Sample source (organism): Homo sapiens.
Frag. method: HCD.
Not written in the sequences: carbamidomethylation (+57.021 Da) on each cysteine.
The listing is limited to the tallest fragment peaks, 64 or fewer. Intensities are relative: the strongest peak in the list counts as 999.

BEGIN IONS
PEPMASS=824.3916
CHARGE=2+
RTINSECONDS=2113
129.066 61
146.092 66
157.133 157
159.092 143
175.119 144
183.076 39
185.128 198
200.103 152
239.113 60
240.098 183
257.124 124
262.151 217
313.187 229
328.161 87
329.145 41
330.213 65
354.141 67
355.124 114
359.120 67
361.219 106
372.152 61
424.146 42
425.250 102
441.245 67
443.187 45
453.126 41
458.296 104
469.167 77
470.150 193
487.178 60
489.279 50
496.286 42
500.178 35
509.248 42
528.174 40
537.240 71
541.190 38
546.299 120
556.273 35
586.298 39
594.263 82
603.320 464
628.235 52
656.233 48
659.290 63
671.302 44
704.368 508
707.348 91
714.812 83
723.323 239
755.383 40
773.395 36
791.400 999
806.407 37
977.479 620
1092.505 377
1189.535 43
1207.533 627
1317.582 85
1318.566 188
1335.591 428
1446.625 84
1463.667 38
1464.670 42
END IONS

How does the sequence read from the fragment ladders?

The 2+ precursor ion, m/z 824.3916, has neutral mass 1646.769 Da.

Here is the y series, read from the C-terminus and starting from water plus a proton (19.018):
y1 175.119: +156.101 = R
y2 262.151: +87.032 = S
y3 361.219: +99.068 = V
y4 489.279: +128.060 = Q
y5 546.299: +57.020 = G
y6 603.320: +57.021 = G
y7 704.368: +101.048 = T
y8 791.400: +87.032 = S
y9 977.479: +186.079 = W
y10 1092.505: +115.026 = D
y11 1207.533: +115.028 = D
y12 1335.591: +128.058 = Q
MH+ minus the last y ion: 312.18 = maybe R + R

The b ladder begins at 1.007 (a proton) and is read from the N-terminus:
b2 185.128: +184.121 = possibly A + L/I
b3 313.187: +128.059 = Q
b4 441.245: +128.058 = Q
b5 556.273: +115.028 = D
b6 671.302: +115.029 = D

Sequence with mass gaps: <184.121>QQDDWSTGGQVSR.

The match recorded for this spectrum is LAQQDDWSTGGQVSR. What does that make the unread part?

LA weighs 184.121, for the gap of 184.121.
Calculated mass 1646.765 Da; observed 1646.769 Da.

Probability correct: 99%
Fragment assignments: 157.133 (a2) | 159.092 (imm(W)) | 175.119 (y1) | 185.128 (b2) | 200.103 (int(AQ)) | 257.124 (int(QQ)) | 262.151 (y2) | 313.187 (b3) | 328.161 (int(AQQ)) | 359.120 (int(QDD)) | 361.219 (y3) | 372.152 (int(QQD)) | 441.245 (b4) | 443.187 (int(AQQD)) | 487.178 (int(QQDD)) | 489.279 (y4) | 546.299 (y5) | 556.273 (b5) | 586.298 (y6-NH3) | 603.320 (y6) | 659.290 (y12-H2O 2+) | 671.302 (b6) | 704.368 (y7) | 723.323 (y13-H2O 2+) | 773.395 (y8-H2O) | 791.400 (y8) | 977.479 (y9) | 1092.505 (y10) | 1207.533 (y11) | 1317.582 (y12-H2O) | 1318.566 (y12-NH3) | 1335.591 (y12) | 1446.625 (y13-NH3)